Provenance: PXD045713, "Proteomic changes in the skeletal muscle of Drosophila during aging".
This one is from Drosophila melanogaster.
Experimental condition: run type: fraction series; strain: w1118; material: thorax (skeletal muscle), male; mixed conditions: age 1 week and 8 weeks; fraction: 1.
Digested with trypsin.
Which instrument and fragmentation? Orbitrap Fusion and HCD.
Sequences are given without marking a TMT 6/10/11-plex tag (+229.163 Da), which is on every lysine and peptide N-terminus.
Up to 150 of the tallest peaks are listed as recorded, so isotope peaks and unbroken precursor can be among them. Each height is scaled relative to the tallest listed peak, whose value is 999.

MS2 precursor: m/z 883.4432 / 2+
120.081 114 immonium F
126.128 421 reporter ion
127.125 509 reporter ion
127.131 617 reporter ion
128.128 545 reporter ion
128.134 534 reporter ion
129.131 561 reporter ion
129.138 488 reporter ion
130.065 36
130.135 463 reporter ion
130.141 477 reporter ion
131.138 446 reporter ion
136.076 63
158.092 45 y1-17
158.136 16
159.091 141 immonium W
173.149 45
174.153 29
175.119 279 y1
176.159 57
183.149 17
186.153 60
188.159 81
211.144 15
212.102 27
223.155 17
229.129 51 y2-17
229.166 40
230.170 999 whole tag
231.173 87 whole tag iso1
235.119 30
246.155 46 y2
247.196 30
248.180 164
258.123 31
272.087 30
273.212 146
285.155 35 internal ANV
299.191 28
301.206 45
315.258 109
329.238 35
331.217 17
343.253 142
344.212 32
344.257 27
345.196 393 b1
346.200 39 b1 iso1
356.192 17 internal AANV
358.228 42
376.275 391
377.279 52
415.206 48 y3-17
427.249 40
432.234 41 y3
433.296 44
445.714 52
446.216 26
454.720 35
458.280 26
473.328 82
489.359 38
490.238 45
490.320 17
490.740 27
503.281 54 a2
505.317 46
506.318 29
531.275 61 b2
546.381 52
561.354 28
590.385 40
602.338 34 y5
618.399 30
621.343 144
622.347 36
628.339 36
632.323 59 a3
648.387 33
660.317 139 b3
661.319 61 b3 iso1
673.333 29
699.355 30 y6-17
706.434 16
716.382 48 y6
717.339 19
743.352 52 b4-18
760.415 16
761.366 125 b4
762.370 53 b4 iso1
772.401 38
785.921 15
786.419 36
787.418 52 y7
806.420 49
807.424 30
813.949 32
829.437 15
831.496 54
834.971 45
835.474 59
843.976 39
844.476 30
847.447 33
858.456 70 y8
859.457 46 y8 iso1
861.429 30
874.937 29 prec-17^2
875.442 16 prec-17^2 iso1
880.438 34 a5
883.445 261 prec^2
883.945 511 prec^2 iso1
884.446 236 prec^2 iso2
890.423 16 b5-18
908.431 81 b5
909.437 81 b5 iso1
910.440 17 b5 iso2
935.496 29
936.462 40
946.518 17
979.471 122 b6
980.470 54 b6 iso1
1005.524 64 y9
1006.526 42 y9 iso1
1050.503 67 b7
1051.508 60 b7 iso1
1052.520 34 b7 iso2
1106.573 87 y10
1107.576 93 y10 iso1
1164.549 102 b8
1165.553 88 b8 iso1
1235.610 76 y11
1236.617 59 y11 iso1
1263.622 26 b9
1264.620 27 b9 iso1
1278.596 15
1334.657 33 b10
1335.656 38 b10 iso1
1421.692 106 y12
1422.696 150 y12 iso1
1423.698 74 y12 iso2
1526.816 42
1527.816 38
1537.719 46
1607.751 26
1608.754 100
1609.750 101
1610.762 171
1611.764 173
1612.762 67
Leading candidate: DWETFAANVAWAR - high
Modifications: only the fixed ones | Formula: C79[13C]4H117N20[15N]O22 | Calculated monoisotopic mass: 1764.8787 Da | Intensity explained: 72% | Bonds covered: 12 of 12 | Source protein: Larval serum protein 1 beta chain (Lsp1beta, P11996) | Location: 118-130 | Species: Drosophila melanogaster | Neutral mass: 1764.872 Da | Residues the ladder does not order: none